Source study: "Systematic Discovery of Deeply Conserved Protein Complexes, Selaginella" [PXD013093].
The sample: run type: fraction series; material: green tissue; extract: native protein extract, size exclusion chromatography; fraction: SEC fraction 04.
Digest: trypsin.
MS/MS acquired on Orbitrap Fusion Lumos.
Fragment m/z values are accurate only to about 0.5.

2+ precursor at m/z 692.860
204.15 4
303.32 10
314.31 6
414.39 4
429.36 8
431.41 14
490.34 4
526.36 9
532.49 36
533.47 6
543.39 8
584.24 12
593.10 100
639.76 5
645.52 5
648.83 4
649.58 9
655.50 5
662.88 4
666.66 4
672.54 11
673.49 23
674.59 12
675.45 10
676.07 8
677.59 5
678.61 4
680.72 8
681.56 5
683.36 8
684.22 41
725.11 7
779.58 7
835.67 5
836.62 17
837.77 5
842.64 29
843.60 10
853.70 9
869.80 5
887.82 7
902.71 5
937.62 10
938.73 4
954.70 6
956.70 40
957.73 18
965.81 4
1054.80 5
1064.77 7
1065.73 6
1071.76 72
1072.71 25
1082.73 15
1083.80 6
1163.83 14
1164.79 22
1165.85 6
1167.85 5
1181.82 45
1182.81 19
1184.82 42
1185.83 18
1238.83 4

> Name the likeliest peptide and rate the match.
SLLDNFYTQVGK
Estimated confidence: 99%

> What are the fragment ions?
y3	303.32
b3	314.31
y4-NH3	414.39
b4	429.36
y4	431.41
b5-NH3	526.36
y5	532.49
y5 isotope	533.47
b5	543.39
y10 2+	593.10
y11 2+	649.58
b6-H2O	672.54
b6-NH3	673.49
b6-NH3 isotope	674.59
y6-H2O	677.59
precursor-H2O 2+	684.22
b7-H2O	835.67
b7-NH3	836.62
b7-NH3 isotope	837.77
y7	842.64
y7 isotope	843.60
b7	853.70
b8-NH3	937.62
b8	954.70
y8	956.70
y8 isotope	957.73
b9-H2O	1064.77
y9	1071.76
y9 isotope	1072.71
b9	1082.73
b9 isotope	1083.80
b10-H2O	1163.83
b10-NH3	1164.79
b10-NH3 isotope	1165.85
y10-NH3	1167.85
b10	1181.82
b10 isotope	1182.81
y10	1184.82
y10 isotope	1185.83
b11	1238.83

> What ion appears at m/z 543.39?
The peak at m/z 543.39 is b5: the first 5 residues (SLLDN), charge 1+.

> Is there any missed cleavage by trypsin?
None.